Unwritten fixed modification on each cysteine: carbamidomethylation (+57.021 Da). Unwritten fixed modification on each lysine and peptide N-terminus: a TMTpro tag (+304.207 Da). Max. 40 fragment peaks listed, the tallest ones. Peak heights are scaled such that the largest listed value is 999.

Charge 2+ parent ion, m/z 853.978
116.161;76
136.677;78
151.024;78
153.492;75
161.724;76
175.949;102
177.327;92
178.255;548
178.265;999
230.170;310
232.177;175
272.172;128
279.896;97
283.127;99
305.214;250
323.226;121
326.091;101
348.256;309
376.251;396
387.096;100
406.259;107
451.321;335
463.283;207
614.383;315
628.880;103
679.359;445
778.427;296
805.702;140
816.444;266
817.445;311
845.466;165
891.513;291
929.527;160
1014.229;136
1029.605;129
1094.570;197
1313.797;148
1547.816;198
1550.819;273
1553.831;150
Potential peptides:
  ASSEVISDYK	near certain, 99%
Cleavages seen: 7 of 9
Protein's organism: Mus musculus
Observed mass: 1705.941 Da
Order not fixed by the main ion series: S3-E4, S7-D8
Matched peaks: 305.214 [cleaved tag] | 348.256 [a1] | 376.251 [b1] | 451.321 [y1] | 463.283 [b2] | 614.383 [y2] | 679.359 [b4] | 778.427 [b5] | 816.444 [y4] | 845.466 [precursor-NH3^2] | 891.513 [b6] | 929.527 [y5]

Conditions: Sample from Mus musculus. Sample conditions: material: heart. Digested with trypsin. How were the spectra acquired? On Orbitrap Fusion Lumos, using HCD.